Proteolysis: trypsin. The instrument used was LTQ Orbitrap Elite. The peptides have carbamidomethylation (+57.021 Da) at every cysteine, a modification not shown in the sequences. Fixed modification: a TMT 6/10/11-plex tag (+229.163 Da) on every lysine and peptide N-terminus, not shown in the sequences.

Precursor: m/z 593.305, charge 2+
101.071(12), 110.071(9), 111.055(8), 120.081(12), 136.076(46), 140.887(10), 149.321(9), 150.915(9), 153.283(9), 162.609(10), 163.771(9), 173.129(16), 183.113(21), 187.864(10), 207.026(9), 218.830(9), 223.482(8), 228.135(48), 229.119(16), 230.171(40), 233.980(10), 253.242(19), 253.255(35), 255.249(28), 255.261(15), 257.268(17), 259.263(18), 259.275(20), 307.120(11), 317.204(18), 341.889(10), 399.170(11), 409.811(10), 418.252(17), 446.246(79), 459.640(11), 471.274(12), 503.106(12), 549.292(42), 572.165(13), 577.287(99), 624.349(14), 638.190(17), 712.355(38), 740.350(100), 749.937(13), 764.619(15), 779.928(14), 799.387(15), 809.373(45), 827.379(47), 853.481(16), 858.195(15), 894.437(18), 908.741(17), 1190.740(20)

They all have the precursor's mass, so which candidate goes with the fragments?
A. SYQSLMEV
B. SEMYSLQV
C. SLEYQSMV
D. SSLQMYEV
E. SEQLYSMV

SEMYSLQV (B). b and y ions with a match: 1 for A, 5 for B, 1 for C, 1 for D and 3 for E.

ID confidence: good
Peaks accounted for: 101.071 [imm Q], 136.076 [imm Y], 228.135 [y_2-H2O], 229.119 [y_2-NH3], 230.171 [intact tag], 317.204 [b_1], 418.252 [a_2], 446.246 [b_2], 549.292 [a_3], 577.287 [b_3], 712.355 [a_4], 740.350 [b_4], 799.387 [a_5], 809.373 [b_5-H2O], 827.379 [b_5]